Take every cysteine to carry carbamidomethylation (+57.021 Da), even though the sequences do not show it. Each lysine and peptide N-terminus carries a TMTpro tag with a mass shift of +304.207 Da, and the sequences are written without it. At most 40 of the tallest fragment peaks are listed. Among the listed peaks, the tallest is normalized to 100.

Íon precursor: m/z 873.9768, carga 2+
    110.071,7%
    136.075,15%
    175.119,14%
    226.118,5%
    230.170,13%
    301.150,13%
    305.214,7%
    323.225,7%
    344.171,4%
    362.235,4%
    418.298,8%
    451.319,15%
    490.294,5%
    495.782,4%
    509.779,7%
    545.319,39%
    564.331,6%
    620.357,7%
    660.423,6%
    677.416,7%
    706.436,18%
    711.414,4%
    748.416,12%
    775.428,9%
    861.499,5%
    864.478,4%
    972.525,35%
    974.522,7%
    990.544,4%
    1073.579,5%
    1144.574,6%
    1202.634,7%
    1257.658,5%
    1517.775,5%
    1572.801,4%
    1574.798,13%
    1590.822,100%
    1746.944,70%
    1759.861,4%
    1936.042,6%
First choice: GQLGDAGALDAIWR - 99%
Mods: only the fixed ones | Calculated monoisotopic mass: 1745.9385 Da | Precursor error: +0.3 ppm | Intensity explained: 41% | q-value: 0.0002 | Taxon: Mus musculus | Residues whose order the peaks leave open: G4-D5, A6-A8, L9-D10, A11-W13
Ions assigned:
y1 175.119
y4 545.319
y9 972.525
y11 1144.574
y12 1257.658
b1 362.235
b2 490.294
b5 775.428
b8 974.522
b10 1202.634
y2-NH3 344.171
prec 1746.944
tag ion 305.214

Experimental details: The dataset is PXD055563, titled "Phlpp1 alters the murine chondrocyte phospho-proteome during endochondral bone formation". The biological material was derived from Mus musculus. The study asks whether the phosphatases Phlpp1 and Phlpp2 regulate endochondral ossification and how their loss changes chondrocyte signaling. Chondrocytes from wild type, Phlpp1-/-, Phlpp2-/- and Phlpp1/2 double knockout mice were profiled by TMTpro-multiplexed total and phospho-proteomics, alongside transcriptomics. Recorded for this sample: material: chondrocytes; extract: total protein (unenriched); fraction: 05. Protein cleavage by trypsin. Analysis was carried out on Orbitrap Fusion Lumos.